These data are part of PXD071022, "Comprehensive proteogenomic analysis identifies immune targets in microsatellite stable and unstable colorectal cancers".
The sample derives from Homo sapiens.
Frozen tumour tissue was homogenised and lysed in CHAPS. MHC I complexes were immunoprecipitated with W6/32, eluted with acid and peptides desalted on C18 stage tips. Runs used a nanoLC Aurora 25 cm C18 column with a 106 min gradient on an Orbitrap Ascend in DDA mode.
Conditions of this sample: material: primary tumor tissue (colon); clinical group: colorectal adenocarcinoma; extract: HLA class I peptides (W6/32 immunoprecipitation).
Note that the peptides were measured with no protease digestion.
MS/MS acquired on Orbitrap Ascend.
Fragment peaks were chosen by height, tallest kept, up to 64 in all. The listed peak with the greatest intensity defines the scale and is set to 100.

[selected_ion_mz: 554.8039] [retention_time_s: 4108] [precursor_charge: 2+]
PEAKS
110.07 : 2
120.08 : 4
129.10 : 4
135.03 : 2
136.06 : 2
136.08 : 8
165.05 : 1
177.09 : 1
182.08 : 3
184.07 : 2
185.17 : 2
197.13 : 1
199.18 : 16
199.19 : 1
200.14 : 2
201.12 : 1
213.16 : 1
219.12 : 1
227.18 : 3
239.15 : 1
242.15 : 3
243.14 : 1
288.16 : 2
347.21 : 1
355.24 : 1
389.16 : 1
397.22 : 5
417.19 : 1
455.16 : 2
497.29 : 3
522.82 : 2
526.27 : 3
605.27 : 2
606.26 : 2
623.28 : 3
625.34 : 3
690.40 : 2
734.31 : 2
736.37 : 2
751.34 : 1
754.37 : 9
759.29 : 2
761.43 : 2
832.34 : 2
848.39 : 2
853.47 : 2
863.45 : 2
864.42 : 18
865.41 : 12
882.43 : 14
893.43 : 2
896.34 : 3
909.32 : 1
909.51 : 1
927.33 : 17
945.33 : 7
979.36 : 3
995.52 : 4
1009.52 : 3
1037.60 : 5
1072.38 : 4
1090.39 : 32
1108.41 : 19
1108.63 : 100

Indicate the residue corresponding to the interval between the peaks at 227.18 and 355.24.
Between the peaks lies a gap of 128.06, matching glutamine (Q), for which the residue mass is 128.06.

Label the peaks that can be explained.
397.22 y3 +HQL | 526.27 y4 +E | 625.34 y5 +V | 754.37 y6 +E | 882.43 y7 +Q | 995.52 y8 +L | 227.18 b2 +LL | 355.24 b3 +Q | 242.15 y2-18 | 243.14 y2-17 | 736.37 y6-18 | 864.42 y7-18 | 865.41 y7-17 | 199.18 a2 | 110.07 immonium H

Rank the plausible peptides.
LLQEVEHQL (99%)